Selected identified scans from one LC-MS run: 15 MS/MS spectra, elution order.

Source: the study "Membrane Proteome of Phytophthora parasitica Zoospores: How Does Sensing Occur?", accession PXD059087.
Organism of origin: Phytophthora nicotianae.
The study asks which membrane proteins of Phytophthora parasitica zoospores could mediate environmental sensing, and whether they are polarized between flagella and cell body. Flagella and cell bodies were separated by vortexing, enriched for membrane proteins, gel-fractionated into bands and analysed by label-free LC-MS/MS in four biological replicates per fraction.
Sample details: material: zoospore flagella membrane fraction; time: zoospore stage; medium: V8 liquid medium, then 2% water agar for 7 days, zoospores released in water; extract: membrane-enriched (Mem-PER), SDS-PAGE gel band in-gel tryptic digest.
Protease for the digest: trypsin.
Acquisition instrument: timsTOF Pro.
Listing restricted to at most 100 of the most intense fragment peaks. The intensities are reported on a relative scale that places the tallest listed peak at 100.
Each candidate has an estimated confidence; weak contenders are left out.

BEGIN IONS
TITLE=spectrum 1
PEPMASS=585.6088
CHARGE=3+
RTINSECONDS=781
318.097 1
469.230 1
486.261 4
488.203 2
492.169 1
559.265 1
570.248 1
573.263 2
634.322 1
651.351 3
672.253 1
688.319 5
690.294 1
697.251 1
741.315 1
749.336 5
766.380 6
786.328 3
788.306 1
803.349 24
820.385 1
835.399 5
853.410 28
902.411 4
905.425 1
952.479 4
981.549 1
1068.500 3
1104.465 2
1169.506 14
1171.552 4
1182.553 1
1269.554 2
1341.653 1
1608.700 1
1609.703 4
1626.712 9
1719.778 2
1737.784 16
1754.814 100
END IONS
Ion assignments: 651.351 -> y5 | 766.380 -> y6 | 853.410 -> y7 | 952.479 -> y8 | 1182.553 -> y10 | 1269.554 -> y11 | 749.336 -> y13++ | 1626.712 -> y14 | 486.261 -> b4 | 688.319 -> b6 | 803.349 -> b7 | 902.411 -> b8 | 1104.465 -> b10 | 1608.700 -> b14 | 634.322 -> y5-NH3 | 835.399 -> y7-H2O | 1609.703 -> y14-NH3 | 469.230 -> b4-NH3 | 786.328 -> b7-NH3 | 1754.814 -> parent | 318.097 -> internal SDD
Sequence: KEDISDDVSDFNDKK - firm, 99%
Mods: none

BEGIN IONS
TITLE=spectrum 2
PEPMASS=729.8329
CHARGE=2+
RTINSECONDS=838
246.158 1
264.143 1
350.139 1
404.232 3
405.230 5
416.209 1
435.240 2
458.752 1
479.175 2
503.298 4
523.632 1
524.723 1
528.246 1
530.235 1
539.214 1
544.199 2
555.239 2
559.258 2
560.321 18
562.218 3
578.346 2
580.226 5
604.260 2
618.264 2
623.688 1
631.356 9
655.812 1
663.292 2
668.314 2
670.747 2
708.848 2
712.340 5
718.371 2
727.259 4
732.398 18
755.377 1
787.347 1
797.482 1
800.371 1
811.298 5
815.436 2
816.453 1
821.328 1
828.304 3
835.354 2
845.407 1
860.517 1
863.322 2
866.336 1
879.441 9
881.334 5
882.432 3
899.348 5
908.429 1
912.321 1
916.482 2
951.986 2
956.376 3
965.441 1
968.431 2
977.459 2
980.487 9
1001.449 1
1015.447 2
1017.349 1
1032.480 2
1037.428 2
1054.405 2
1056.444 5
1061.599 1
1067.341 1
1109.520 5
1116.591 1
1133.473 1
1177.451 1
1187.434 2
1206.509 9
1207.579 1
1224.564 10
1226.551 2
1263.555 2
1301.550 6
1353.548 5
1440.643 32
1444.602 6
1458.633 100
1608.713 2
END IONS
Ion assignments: 246.158 -> y2 | 404.232 -> y4 | 503.298 -> y5 | 560.321 -> y6 | 631.356 -> y7 | 732.398 -> y8 | 879.441 -> y9 | 980.487 -> y10 | 1109.520 -> y11 | 1224.564 -> y12 | 350.139 -> b3 | 479.175 -> b4 | 580.226 -> b5 | 727.259 -> b6 | 828.304 -> b7 | 899.348 -> b8 | 956.376 -> b9 | 604.260 -> y12-NH3++ | 562.218 -> b5-H2O | 835.354 -> b8-CH4SO | 881.334 -> b8-H2O | 1037.428 -> b10-H2O
Sequence: SFDETM[Oxidation]TAGVGTAR - firm, 99%
Mods: oxidation on M6

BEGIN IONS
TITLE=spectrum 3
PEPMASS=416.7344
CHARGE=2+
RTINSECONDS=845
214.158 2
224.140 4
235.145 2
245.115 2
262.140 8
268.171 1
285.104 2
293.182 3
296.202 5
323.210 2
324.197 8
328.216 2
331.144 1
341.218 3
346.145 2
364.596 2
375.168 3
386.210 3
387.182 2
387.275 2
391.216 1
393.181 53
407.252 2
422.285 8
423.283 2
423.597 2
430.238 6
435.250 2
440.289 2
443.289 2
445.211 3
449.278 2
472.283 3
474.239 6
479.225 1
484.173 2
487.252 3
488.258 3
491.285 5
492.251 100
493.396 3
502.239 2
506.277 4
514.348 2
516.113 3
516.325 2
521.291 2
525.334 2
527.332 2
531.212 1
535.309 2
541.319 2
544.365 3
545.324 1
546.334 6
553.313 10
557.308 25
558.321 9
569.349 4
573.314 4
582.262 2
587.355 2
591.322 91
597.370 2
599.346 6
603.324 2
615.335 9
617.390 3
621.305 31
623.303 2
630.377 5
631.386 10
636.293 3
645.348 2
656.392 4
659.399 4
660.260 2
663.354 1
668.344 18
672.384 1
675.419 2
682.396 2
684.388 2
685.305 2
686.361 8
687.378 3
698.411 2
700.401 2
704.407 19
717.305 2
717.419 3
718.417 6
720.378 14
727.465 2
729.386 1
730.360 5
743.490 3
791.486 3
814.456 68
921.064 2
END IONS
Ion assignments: 262.140 -> y2 | 393.181 -> y3 | 492.251 -> y4 | 591.322 -> y5 | 704.407 -> y6 | 341.218 -> b3 | 440.289 -> b4 | 686.361 -> b6 | 245.115 -> y2-NH3 | 375.168 -> y3-H2O | 474.239 -> y4-H2O | 573.314 -> y5-H2O | 687.378 -> y6-NH3 | 224.140 -> b2-H2O | 323.210 -> b3-H2O | 324.197 -> b3-NH3 | 553.313 -> b5-H2O | 668.344 -> b6-H2O | 214.158 -> a2 | 346.145 -> internal VMD | 445.211 -> internal VVMD
Sequence: QLVVMDK - firm, 99%
Mods: none

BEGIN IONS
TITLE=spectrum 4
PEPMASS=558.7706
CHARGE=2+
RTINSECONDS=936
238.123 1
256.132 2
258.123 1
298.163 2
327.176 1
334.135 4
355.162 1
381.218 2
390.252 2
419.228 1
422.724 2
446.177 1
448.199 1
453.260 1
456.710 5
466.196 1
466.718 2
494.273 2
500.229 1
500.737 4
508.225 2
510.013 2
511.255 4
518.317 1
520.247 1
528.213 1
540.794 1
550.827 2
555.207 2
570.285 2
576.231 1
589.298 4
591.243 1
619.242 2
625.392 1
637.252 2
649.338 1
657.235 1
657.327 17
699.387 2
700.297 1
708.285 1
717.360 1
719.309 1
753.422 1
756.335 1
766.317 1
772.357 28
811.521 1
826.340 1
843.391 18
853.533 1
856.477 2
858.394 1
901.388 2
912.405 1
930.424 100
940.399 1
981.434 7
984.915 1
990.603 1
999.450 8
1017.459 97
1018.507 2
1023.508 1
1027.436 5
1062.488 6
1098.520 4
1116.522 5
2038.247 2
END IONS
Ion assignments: 381.218 -> y3 | 657.327 -> y5 | 772.357 -> y6 | 843.391 -> y7 | 930.424 -> y8 | 1017.459 -> y9 | 912.405 -> y8-H2O | 456.710 -> y8-H2O++ | 999.450 -> y9-H2O | 500.229 -> y9-H2O++ | 256.132 -> b3-H2O | 1116.522 -> parent
Sequence: VSSADFEYAK - firm, 99%
Mods: none

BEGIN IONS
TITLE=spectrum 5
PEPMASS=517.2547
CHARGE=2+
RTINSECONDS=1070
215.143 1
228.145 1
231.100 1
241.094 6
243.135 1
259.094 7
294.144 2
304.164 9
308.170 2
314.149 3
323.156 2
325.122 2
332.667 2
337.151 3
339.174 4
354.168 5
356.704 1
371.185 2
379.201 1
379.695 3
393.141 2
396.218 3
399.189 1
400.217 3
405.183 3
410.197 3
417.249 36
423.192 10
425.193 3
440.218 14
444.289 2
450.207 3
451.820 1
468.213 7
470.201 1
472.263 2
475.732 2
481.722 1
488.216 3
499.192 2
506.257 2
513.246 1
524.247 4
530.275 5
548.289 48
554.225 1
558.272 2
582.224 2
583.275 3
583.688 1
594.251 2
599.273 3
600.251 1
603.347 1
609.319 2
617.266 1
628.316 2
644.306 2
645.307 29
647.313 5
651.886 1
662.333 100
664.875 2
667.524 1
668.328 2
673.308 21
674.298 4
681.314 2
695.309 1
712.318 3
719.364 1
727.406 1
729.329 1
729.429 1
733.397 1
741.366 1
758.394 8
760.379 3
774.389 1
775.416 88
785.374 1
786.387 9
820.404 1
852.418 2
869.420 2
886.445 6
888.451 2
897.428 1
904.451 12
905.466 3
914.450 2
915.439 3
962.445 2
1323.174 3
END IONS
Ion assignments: 304.164 -> y2 | 417.249 -> y3 | 548.289 -> y4 | 662.333 -> y5 | 775.416 -> y6 | 904.451 -> y7 | 259.094 -> b2 | 617.266 -> b5 | 400.217 -> y3-NH3 | 530.275 -> y4-H2O | 645.307 -> y5-NH3 | 323.156 -> y5-NH3++ | 758.394 -> y6-NH3 | 379.201 -> y6-H2O++ | 379.695 -> y6-NH3++ | 886.445 -> y7-H2O | 354.168 -> b3-H2O | 468.213 -> b4-H2O | 231.100 -> a2 | 243.135 -> internal EL | 472.263 -> internal LNMI
Sequence: EELNMIER - firm, 99%
Mods: none

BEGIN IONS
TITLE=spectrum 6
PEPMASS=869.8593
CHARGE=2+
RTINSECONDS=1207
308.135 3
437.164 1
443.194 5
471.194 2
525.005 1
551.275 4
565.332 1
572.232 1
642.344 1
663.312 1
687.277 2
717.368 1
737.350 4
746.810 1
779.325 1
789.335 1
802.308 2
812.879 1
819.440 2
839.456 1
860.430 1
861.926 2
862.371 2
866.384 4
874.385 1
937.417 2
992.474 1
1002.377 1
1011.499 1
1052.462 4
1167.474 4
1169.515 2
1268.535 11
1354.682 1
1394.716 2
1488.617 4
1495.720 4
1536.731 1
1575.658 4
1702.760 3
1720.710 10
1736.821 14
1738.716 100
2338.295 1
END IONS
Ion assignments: 551.275 -> y5 | 737.350 -> y6 | 866.384 -> y7 | 937.417 -> y8 | 1052.462 -> y9 | 1167.474 -> y10 | 1268.535 -> y11 | 1488.617 -> y13 | 1575.658 -> y14 | 471.194 -> b4 | 572.232 -> b5 | 687.277 -> b6 | 802.308 -> b7 | 1002.377 -> b9 | 779.325 -> y14-H2O++ | 443.194 -> a4 | 1738.716 -> parent
Sequence: YSGYTDDAEWTDSTK - firm, 99%
Mods: none

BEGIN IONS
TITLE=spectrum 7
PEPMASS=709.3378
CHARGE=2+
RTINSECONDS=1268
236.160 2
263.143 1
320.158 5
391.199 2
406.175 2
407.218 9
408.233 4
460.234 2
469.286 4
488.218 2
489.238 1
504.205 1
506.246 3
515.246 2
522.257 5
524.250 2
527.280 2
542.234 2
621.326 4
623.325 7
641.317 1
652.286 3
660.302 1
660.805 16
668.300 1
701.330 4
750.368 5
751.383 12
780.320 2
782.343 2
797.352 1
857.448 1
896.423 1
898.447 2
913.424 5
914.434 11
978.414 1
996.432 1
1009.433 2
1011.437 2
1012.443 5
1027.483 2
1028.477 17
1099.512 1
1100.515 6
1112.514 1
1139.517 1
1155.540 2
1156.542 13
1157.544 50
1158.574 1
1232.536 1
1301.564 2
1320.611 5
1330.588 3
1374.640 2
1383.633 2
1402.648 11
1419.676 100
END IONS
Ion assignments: 522.257 -> y4 | 621.326 -> y5 | 750.368 -> y6 | 913.424 -> y7 | 1027.483 -> y8 | 1155.540 -> y10 | 263.143 -> b2 | 320.158 -> b3 | 391.199 -> b4 | 668.300 -> b6 | 797.352 -> b7 | 896.423 -> b8 | 1011.437 -> b9 | 1301.564 -> y11-NH3 | 488.218 -> b5-NH3 | 780.320 -> b7-NH3
Sequence: VYGANYEVDPYK - good, 90%
Mods: none

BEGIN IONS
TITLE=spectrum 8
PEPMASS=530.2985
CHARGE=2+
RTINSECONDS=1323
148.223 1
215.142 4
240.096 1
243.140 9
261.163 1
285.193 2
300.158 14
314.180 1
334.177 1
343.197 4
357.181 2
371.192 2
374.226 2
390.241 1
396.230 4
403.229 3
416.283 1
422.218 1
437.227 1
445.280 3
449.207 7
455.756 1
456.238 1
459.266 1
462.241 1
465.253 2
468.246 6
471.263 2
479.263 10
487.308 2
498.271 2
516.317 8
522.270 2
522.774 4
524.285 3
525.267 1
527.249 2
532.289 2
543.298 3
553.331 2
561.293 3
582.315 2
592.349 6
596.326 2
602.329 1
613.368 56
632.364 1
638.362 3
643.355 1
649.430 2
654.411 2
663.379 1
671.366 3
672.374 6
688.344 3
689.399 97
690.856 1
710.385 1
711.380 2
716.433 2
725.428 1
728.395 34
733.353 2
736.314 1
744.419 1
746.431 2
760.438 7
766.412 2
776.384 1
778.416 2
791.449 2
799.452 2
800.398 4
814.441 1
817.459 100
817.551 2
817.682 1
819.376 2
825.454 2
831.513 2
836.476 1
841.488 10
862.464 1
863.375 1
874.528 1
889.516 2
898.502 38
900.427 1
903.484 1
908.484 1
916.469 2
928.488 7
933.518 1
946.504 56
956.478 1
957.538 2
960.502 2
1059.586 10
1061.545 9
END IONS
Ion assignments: 479.263 -> y4 | 592.349 -> y5 | 689.399 -> y6 | 760.438 -> y7 | 817.459 -> y8 | 946.504 -> y9 | 300.158 -> b3 | 371.192 -> b4 | 468.246 -> b5 | 638.362 -> b7 | 766.412 -> b8 | 462.241 -> y4-NH3 | 672.374 -> y6-NH3 | 928.488 -> y9-H2O | 215.142 -> a2 | 343.197 -> a4 | 1059.586 -> parent | 543.298 -> internal PLGQF
Sequence: IEGAPLGQFK - firm, 99%
Mods: none
Looks chimeric with: YGLDPAALNK, 2+, precursor 531.29. Ions: 334.177 -> b3 | 445.280 -> y4 | 449.207 -> b4 | 516.317 -> y5 | 613.368 -> y6 | 728.395 -> y7 | 898.502 -> y9

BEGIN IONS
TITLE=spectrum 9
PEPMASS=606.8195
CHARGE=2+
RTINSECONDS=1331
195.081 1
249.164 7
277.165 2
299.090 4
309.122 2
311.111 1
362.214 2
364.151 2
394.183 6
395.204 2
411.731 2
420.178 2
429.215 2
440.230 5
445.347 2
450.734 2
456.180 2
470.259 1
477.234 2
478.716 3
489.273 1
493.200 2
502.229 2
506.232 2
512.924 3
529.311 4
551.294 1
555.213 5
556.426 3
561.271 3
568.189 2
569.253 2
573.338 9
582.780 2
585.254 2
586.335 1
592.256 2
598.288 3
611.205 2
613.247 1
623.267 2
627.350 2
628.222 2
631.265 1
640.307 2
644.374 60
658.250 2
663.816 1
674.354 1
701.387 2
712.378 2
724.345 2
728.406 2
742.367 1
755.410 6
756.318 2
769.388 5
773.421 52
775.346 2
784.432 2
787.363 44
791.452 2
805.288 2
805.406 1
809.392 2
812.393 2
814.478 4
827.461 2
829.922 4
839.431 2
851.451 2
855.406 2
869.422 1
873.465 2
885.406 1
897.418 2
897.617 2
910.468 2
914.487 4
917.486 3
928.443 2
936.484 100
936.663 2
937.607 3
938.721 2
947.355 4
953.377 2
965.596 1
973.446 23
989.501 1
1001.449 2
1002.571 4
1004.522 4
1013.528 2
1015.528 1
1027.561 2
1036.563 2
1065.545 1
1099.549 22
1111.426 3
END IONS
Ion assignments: 573.338 -> y5 | 644.374 -> y6 | 773.421 -> y7 | 936.484 -> y8 | 1099.549 -> y9 | 640.307 -> b5 | 627.350 -> y6-NH3 | 755.410 -> y7-H2O | 249.164 -> a2 | 364.151 -> internal YEA | 456.180 -> internal YYE
Sequence: LYYEAEVVAR - firm, 99%
Mods: none

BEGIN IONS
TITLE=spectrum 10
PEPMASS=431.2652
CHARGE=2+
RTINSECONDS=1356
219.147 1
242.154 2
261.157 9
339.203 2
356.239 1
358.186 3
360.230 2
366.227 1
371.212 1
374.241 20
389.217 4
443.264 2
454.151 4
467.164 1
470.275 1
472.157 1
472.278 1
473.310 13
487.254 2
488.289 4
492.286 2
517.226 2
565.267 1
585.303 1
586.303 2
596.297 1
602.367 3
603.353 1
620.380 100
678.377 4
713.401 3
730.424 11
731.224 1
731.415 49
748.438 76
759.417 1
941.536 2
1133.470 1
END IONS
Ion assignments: 261.157 -> y2 | 374.241 -> y3 | 473.310 -> y4 | 620.380 -> y5 | 748.438 -> y6 | 242.154 -> b2 | 389.217 -> b3 | 488.289 -> b4 | 603.353 -> y5-NH3 | 731.415 -> y6-NH3 | 371.212 -> b3-H2O | 470.275 -> b4-H2O | 360.230 -> internal FVL
Sequence: IQFVLNK - firm, 99%
Mods: none

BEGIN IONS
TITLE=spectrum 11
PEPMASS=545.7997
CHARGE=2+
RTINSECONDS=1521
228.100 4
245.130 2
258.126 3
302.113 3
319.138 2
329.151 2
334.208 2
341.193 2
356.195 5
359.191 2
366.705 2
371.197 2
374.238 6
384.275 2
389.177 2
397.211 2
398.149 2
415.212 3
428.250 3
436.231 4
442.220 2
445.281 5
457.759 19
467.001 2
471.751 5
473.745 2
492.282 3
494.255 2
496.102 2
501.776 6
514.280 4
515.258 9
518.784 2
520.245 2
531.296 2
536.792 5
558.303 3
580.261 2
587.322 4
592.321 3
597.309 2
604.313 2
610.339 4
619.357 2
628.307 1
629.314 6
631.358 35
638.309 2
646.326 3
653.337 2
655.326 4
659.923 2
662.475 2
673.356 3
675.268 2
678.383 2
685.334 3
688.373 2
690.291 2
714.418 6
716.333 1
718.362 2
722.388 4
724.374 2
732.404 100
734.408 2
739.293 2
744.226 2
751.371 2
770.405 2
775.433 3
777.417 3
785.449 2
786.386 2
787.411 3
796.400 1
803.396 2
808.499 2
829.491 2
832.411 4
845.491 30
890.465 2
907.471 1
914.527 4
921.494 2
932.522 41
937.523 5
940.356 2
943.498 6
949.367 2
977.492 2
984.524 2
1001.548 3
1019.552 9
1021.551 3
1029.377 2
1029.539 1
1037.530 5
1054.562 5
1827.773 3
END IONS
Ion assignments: 374.238 -> y3 | 445.281 -> y4 | 631.358 -> y5 | 732.404 -> y6 | 366.705 -> y6++ | 845.491 -> y7 | 932.522 -> y8 | 1019.552 -> y9 | 359.191 -> b4 | 646.326 -> b6 | 428.250 -> y4-NH3 | 457.759 -> y8-H2O++ | 1001.548 -> y9-H2O | 501.776 -> y9-NH3++ | 228.100 -> b3-H2O | 628.307 -> b6-H2O | 536.792 -> parent-H2O++ | 258.126 -> internal WA
Sequence: ASSLTWANLK - firm, 99%
Mods: none

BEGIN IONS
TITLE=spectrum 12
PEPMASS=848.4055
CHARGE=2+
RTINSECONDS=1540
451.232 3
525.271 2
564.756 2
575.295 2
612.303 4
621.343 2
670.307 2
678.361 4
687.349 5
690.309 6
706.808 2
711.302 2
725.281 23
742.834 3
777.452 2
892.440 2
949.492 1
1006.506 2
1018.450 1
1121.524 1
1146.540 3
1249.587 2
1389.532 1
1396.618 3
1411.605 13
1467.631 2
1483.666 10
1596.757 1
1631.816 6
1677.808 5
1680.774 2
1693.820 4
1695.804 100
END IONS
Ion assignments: 451.232 -> y3 | 621.343 -> y5 | 678.361 -> y6 | 892.440 -> y8 | 949.492 -> y9 | 1006.506 -> y10 | 1121.524 -> y11 | 1249.587 -> y12 | 1396.618 -> y13 | 1483.666 -> y14 | 1596.757 -> y15 | 575.295 -> b5 | 690.309 -> b6 | 1018.450 -> b10 | 1695.804 -> parent
Sequence: VISM[Oxidation]QDGGDVGAVFER - firm, 99%
Mods: oxidation on M4

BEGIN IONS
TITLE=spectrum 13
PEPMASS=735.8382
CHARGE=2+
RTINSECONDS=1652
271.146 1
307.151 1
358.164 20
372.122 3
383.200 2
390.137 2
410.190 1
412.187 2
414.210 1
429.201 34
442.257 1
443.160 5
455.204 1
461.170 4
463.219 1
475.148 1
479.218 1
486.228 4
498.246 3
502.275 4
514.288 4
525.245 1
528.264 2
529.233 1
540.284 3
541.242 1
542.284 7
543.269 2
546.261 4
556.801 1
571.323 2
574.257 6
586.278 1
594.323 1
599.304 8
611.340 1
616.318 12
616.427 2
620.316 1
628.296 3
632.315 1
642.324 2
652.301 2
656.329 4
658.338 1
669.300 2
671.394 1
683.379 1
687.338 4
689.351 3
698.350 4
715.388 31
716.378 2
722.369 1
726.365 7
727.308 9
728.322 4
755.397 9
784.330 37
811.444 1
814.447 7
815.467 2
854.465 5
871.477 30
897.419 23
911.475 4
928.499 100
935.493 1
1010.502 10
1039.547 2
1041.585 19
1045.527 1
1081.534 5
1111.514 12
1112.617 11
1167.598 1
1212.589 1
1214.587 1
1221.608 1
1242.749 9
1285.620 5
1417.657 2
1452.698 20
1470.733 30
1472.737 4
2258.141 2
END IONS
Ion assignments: 541.242 -> y4 | 727.308 -> y6 | 784.330 -> y7 | 897.419 -> y8 | 1010.502 -> y9 | 1081.534 -> y10 | 1212.589 -> y11 | 390.137 -> b3 | 461.170 -> b4 | 574.257 -> b5 | 687.338 -> b6 | 372.122 -> b3-H2O | 443.160 -> b4-H2O | 546.261 -> a5
Sequence: EEMALLGGEYAC[Carbamidomethyl]K - firm, 99%
Mods: carbamidomethylation on C12
Looks chimeric with: DIEAIGGVVNAQAGR, 2+, precursor 735.39. Ions: 358.164 -> b3 | 429.201 -> b4 | 502.275 -> y5 | 542.284 -> b5 | 599.304 -> b6 | 616.318 -> y6 | 656.329 -> b7 | 715.388 -> y7 | 755.397 -> b8 | 854.465 -> b9 | 871.477 -> y9 | 928.499 -> y10 | 1039.547 -> b11 | 1041.585 -> y11 | 1112.617 -> y12 | 1167.598 -> b12

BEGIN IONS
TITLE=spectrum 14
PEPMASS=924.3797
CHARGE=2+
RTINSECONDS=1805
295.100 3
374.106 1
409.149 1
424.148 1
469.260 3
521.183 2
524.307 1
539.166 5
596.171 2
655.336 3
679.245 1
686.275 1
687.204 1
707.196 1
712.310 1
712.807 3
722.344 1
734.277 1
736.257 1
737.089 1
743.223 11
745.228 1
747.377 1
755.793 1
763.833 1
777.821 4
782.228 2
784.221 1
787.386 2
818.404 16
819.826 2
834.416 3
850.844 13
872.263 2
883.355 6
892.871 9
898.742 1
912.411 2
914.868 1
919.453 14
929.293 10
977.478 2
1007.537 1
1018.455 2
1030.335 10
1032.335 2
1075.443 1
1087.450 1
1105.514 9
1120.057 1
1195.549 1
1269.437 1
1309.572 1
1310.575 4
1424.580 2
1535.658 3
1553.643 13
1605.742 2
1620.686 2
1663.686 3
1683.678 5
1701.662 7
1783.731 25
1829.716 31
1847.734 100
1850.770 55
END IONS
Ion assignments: 295.100 -> y2 | 539.166 -> y4 | 743.223 -> y6 | 872.263 -> y7 | 929.293 -> y8 | 1030.335 -> y9 | 469.260 -> b4 | 655.336 -> b5 | 818.404 -> b6 | 919.453 -> b7 | 1105.514 -> b9 | 1309.572 -> b11 | 1424.580 -> b12 | 712.807 -> b12++ | 1553.643 -> b13 | 850.844 -> b14++ | 1847.734 -> parent
Sequence: AFLHWYTGEGM[Oxidation]DEM[Oxidation]E - good, 90%
Mods: oxidation on M11 and oxidation on M14

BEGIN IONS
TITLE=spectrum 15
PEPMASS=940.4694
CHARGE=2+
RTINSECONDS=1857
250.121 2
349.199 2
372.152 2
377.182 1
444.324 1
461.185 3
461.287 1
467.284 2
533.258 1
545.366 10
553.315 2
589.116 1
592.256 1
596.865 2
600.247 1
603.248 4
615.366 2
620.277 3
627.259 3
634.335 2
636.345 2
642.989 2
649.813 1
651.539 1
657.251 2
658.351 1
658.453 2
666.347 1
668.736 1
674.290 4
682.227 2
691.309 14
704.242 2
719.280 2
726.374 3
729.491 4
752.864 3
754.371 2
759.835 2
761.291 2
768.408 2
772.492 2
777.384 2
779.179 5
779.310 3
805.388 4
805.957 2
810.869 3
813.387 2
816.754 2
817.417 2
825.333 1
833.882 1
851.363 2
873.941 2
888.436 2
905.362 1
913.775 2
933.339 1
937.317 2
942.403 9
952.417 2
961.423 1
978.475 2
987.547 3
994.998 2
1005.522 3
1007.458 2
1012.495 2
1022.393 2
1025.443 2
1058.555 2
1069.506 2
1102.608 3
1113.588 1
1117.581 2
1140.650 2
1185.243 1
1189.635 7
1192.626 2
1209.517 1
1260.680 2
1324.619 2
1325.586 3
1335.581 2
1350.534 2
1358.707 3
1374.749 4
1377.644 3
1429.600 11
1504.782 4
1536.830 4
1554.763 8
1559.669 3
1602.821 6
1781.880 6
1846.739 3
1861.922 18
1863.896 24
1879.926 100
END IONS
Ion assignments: 444.324 -> y4 | 545.366 -> y5 | 658.453 -> y6 | 729.491 -> y7 | 1102.608 -> y10 | 1189.635 -> y11 | 1260.680 -> y12 | 1602.821 -> y15 | 377.182 -> b3 | 620.277 -> b5 | 691.309 -> b6 | 1022.393 -> b9 | 1335.581 -> b12 | 603.248 -> b5-NH3 | 674.290 -> b6-NH3 | 250.121 -> a2
Sequence: NYVENASDEEAITLAIK - firm, 99%
Mods: none